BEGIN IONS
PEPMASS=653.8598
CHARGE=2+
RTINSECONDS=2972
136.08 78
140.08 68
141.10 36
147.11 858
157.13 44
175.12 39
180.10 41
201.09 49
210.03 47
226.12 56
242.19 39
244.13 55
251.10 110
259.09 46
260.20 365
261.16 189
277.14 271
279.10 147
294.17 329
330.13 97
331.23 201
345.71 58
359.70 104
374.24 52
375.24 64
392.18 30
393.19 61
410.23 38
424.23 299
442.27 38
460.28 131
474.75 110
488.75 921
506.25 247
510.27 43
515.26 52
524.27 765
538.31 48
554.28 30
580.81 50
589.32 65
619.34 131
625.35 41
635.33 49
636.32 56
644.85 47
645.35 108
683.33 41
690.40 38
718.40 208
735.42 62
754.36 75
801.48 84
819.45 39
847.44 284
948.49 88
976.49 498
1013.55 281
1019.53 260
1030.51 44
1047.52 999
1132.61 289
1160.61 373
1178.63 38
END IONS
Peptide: HRPDLVEEAIK
Match probability: 0.99
Modifications: none
Theoretical neutral mass: 1305.7041 Da
Error: +0.7 ppm
Intensity explained: 83%
Cleavages seen: 8 of 10
Measured neutral mass: 1305.705 Da
Specificity: one end was not made by the enzyme
Order not fixed by the main ion series: H1-R2, P3-D4
Fragment ions:
  147.11 y1+
  201.09 internal-EA
  242.19 y2-H2O+
  259.09 internal-EE
  260.20 y2+
  277.14 b2-NH3+
  294.17 b2+
  330.13 internal-EEA
  331.23 y3+
  359.70 b6++
  424.23 b7++
  442.27 y4-H2O+
  460.28 y4+
  488.75 b8++
  506.25 b4+
  515.26 b9-H2O++
  524.27 b9++
  554.28 internal-PDLVE
  580.81 b10++
  589.32 y5+
  619.34 b5+
  644.85 prec-H2O++
  645.35 prec-NH3++
  690.40 a6+
  718.40 b6+
  801.48 y7+
  819.45 a7+
  847.44 b7+
  948.49 a8+
  976.49 b8+
  1013.55 y9+
  1019.53 a9+
  1030.51 b9-NH3+
  1047.52 b9+
  1132.61 a10+
  1160.61 b10+

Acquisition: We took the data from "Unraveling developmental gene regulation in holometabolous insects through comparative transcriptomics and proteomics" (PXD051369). Organism: Bombyx mori. Recorded for this sample: material: whole animal; time: egg, freshly laid (white); stage: egg. Proteins were cut into peptides with trypsin. Acquired on Orbitrap Exploris 480 with HCD.